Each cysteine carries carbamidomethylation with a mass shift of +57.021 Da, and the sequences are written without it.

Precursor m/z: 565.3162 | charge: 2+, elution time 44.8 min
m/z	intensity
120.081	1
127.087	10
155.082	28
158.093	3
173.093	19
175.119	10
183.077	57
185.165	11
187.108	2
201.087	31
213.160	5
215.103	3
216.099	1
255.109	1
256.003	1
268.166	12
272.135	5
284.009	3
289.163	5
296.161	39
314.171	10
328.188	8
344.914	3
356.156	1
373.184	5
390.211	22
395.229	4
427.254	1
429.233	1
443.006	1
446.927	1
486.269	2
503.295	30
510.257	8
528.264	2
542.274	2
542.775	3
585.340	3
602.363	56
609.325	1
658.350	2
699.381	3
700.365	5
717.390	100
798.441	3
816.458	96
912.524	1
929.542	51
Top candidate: (+42.01)-SAIVDVLTNR
Confidence in the match: 0.99
PTMs: acetylation on the N-terminus; Elemental formula: C48H84N14O17; Precursor mass error: +3.5 ppm; Source protein: Annexin A9 (ANXA9, O76027); Location: 62-71; Organism: Homo sapiens; Neutral mass: 1128.618 Da
Peak identities: y_1-NH3 at 158.09 | a_2 at 173.09 | y_1 at 175.12 | b_2-H2O at 183.08 | int(IV-CO) at 185.17 | int(VD-CO) at 187.11 | b_2 at 201.09 | int(IV) at 213.16 | int(VD) at 215.10 | int(TN) at 216.10 | y_2-NH3 at 272.14 | y_2 at 289.16 | b_3-H2O at 296.16 | b_3 at 314.17 | int(IVD) at 328.19 | y_3-NH3 at 373.18 | y_3 at 390.21 | b_4-H2O at 395.23 | int(IVDV) at 427.25 | int(DVLT) at 429.23 | y_4-NH3 at 486.27 | y_4 at 503.30 | b_5-H2O at 510.26 | b_5 at 528.26 | y_5-NH3 at 585.34 | y_5 at 602.36 | b_6-H2O at 609.33 | y_6-H2O at 699.38 | y_6-NH3 at 700.37 | y_6 at 717.39 | y_7-H2O at 798.44 | y_7 at 816.46 | y_8-NH3 at 912.52 | y_8 at 929.54

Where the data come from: The sample comes from Homo sapiens. The peptides result from digestion with trypsin. Fragmentation mode: HCD.